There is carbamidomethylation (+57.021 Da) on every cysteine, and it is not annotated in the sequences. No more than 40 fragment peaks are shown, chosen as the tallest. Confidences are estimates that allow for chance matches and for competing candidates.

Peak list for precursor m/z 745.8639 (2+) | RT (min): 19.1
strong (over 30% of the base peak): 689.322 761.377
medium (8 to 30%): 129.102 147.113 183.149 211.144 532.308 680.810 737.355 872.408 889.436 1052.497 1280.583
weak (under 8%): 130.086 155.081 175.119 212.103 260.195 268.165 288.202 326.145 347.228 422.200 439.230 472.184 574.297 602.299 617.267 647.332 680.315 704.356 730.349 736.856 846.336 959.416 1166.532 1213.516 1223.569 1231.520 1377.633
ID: LPGGNYQGGN(deam)GQSIK
Est. probability: 0.99
Chemical formula: C63H99N19O23; Residues whose order the peaks leave open: G11-Q12
Assigned peaks:
- y1-H2O, 129.102
- y1-NH3, 130.086
- y1, 147.113
- int. PG, 155.081
- a2, 183.149
- b2, 211.144
- int. PGG, 212.103
- y2, 260.195
- b3, 268.165
- int. PGGN, 326.145
- y3, 347.228
- b5-NH3, 422.200
- b5, 439.230
- y5, 532.308
- int. PGGNYQ, 617.267
- y6, 647.332
- y14-H2O^2+, 680.315
- y14-NH3^2+, 680.810
- y14^2+, 689.322
- y7, 704.356
- b7, 730.349
- prec-H2O^2+, 736.856
- prec-NH3^2+, 737.355
- y8, 761.377
- y9-NH3, 872.408
- y9, 889.436
- b10, 959.416
- y10, 1052.497
- y11, 1166.532
- b13-H2O, 1213.516
- y12, 1223.569
- b13, 1231.520
- y13, 1280.583
- y14, 1377.633

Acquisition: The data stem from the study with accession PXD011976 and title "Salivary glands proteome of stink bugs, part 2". The sample was obtained from Nezara viridula. Sample conditions: material: salivary glands; sex and stage: mature female; extract: soluble protein extract, trypsin digest. The proteins had been digested by trypsin. Spectra from Q Exactive Plus.